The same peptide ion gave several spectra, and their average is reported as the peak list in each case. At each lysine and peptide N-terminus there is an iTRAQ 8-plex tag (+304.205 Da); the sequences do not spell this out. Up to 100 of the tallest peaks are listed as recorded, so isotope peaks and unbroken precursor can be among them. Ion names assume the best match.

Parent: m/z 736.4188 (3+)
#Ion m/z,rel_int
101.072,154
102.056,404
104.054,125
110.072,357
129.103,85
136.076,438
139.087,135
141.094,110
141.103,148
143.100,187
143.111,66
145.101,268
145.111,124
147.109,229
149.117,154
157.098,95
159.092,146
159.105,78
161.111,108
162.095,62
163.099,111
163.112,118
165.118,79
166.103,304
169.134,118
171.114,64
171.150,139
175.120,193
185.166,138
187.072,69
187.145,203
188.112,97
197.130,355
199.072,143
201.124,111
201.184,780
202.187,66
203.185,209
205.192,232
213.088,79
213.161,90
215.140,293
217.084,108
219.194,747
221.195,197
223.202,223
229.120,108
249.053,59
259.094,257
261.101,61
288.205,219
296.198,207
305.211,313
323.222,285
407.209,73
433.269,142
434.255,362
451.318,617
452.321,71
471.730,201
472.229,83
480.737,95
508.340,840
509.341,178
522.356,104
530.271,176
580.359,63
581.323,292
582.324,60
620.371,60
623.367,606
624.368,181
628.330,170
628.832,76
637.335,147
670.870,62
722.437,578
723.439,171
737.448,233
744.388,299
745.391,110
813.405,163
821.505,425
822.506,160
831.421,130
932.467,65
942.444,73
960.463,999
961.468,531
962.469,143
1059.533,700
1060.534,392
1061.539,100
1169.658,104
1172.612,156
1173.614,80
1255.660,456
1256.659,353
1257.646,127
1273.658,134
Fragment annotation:
102.056  Imm-E
136.076  Imm-Y
305.211  cleaved tag
434.255  b1
451.318  y1
452.321  y1 iso1
508.340  y2
509.341  y2 iso1
581.323  b2
582.324  b2 iso1
623.367  y3
624.368  y3 iso1
722.437  y4
723.439  y4 iso1
744.388  b3
745.391  b3 iso1
813.405  b4-H2O
821.505  y5
822.506  y5 iso1
831.421  b4
932.467  a5
942.444  b5-H2O
960.463  b5
961.468  b5 iso1
962.469  b5 iso2
1059.533  b6
1060.534  b6 iso1
1061.539  b6 iso2
1172.612  b7
1173.614  b7 iso1
1255.660  b8-H2O
1256.659  b8-H2O iso1
1257.646  b8-H2O iso2
1273.658  b8
Match: EFYSEVLTIVVDGK, 0.99
Mods: only the fixed ones | Molecular formula: C88[13C]14H163N21[15N]2O30 | Explained intensity: 50% | Cleavages seen: 13 of 13 | Organism: Escherichia coli

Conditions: The sample is from Escherichia coli. Fragmentation = HCD.